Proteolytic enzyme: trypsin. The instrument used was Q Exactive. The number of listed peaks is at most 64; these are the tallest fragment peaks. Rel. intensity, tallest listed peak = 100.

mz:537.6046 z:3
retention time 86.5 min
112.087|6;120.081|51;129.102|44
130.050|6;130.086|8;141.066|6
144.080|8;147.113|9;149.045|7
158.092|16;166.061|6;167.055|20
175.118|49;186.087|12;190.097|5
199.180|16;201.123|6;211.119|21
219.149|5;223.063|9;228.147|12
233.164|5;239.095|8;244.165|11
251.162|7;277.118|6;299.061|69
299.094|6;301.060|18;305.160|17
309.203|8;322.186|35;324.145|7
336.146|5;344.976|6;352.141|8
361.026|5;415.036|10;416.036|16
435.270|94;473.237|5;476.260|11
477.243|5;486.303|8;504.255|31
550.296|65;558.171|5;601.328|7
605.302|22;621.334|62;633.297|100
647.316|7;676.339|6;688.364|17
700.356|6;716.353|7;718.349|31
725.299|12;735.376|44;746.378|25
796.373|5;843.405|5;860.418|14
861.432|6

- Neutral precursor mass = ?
  Neutral mass: 1609.792 Da; formula: (m/z − 1.00728) × 3.

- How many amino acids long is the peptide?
  14 residues in total.

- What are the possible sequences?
  * (fo)-HWPFEVVSDGGKPK (0.85)

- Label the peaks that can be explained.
  147.113 y1+
244.165 y2+
486.303 y5+
601.328 y6+
688.364 y7+
166.061 b1+
352.141 b2+
725.299 b5+
129.102 y1-H2O+
130.086 y1-NH3+
621.334 y12-H2O++
324.145 a2+
120.081 immonium F